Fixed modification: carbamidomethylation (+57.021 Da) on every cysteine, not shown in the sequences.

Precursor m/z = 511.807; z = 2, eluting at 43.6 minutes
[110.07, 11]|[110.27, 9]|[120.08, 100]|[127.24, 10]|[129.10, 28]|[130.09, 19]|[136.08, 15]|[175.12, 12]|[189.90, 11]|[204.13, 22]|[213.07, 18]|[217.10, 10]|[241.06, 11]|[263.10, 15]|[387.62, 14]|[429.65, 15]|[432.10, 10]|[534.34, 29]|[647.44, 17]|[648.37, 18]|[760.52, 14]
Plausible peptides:
1. FDLIFLVR: probable
Modified residues: none
Matched intensity: 42%
Bonds covered: 3 of 7
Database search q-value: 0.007
Peak identities:
120.08 → F immonium
175.12 → y1
263.10 → b2
534.34 → y4
760.52 → y6

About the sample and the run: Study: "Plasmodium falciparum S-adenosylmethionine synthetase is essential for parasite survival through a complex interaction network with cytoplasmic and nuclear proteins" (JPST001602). Conditions of this sample: organism: Plasmodium falciparum; strain: NF54; extract: streptavidin pull-down of biotinylated proteins; method: nanoLC-MS/MS Orbitrap Exploris 480 DDA positive mode. Protease used: trypsin. Peptide fragmentation: HCD.